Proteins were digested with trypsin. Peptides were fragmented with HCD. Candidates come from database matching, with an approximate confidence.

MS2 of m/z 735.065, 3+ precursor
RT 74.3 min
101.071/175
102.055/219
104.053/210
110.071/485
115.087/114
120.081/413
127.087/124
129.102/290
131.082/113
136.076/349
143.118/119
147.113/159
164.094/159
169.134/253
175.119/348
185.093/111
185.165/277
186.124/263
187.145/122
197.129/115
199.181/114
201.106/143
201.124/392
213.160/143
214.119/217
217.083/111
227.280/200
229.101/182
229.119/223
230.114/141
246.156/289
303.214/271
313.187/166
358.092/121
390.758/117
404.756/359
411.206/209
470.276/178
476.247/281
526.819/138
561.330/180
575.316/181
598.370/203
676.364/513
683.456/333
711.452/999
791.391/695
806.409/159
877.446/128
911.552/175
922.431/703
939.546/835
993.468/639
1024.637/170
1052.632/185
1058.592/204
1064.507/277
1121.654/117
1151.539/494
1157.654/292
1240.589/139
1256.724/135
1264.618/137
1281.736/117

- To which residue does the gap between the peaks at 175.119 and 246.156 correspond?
  Here the gap is 71.037, a match for alanine (A) with its residue mass of 71.037.

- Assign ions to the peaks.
  b6 = 711.452, b8 = 939.546, y8 = 922.431, y7 = 791.391, y9 = 993.468, y6 = 676.364, y11 = 1151.539, int LS = 201.124, b7++ = 404.756, y1 = 175.119, a6 = 683.456, y2 = 246.156, y4 = 476.247, y10 = 1064.507, b3++ = 186.124, imm. E = 102.055, imm. M = 104.053, b5 = 598.370, b9 = 1052.632, int PM = 229.101, y5 = 575.316, b10-H2O++ = 561.330, b8++ = 470.276, a8 = 911.552, a9 = 1024.637, b15-NH3++ = 806.409, int PM-CO = 201.106, y4-NH3++ = 230.114, b9++ = 526.819, y12 = 1264.618, a2 = 187.145, b10-H2O = 1121.654, b12 = 1281.736, b2-H2O = 197.129, int DT = 217.083

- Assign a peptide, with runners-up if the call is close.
  TIRLNIPMLSAAMDTVTEAR
Confidence: 90%
Likely co-fragmented peptide: NVVVETLEQLGIR, charge 2, m/z 735.43; its peaks: b2 = 214.119, b3 = 313.187, y9 = 1058.592, y10 = 1157.654, y11 = 1256.724